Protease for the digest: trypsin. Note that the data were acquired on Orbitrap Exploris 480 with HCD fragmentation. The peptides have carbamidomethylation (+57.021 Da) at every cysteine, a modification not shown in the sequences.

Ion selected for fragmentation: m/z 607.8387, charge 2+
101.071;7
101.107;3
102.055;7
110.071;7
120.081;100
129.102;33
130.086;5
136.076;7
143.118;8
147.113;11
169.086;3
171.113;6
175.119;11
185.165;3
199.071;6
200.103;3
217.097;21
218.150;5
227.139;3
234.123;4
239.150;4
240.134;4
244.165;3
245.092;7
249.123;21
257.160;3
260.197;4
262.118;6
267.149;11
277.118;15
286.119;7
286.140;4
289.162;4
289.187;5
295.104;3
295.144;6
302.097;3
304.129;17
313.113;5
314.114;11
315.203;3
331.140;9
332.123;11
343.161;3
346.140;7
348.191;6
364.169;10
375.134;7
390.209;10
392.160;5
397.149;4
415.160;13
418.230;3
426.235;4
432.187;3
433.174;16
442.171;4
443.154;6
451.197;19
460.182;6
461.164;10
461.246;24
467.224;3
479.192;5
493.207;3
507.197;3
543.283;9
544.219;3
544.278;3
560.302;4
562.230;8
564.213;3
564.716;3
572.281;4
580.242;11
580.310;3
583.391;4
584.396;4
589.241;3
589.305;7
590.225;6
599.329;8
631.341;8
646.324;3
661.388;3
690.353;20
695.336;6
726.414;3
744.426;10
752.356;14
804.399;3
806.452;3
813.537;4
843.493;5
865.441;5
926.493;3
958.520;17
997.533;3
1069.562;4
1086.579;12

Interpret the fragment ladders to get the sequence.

The precursor's neutral mass is 1213.663 Da, given m/z 607.8387 and charge 2+.

Here is the y series, read from the C-terminus and starting from water plus a proton (19.018):
y1 147.113: +128.095 = K
y2 218.150: +71.037 = A
y3 289.187: +71.037 = A
y4 418.230: +129.043 = E
y6 560.302: +142.072 = a mass that would fit A + A
y7 631.341: +71.039 = A
y8 744.426: +113.085 = L/I
y9 843.493: +99.067 = V
y10 958.520: +115.027 = D
y11 1086.579: +128.059 = Q
From the end of the y ladder to the whole peptide (MH+): 128.09 = K

In the b series, reading runs from the N-terminus and begins at a proton (1.007):
b2 257.160: +256.153 = perhaps K + Q (order unknown)
b? 726.414: +469.254 = an open gap
b? 926.493: +200.079 = perhaps A + E (order unknown)
b? 997.533: +71.040 = A
Step from the last b ion to MH+ less water: 199.13 = perhaps A + K (order unknown)

Across the two ladders, b 726.414 to the complement of y 560.302: 71.04 = A
Across the two ladders, b 726.414 to the complement of y 418.230: 71.03 = A

Match = KQDVLAAAEAAK, mass (calc.) = 1213.667 Da. The steps do not tell L from I, so the letters chosen there are not shown by the ladders.

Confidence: very high
Identified fragments: 101.071 Imm-Q, 101.107 a1+, 102.055 Imm-E, 129.102 y1-H2O+, 130.086 y1-NH3+, 147.113 y1+, 218.150 y2+, 239.150 b2-H2O+, 240.134 b2-NH3+, 257.160 b2+, 289.187 y3+, 418.230 y4+, 543.283 y6-NH3+, 560.302 y6+, 599.329 precursor-NH3++, 631.341 y7+, 726.414 b7+, 744.426 y8+, 843.493 y9+, 926.493 b9+, 958.520 y10+, 997.533 b10+, 1069.562 y11-NH3+, 1086.579 y11+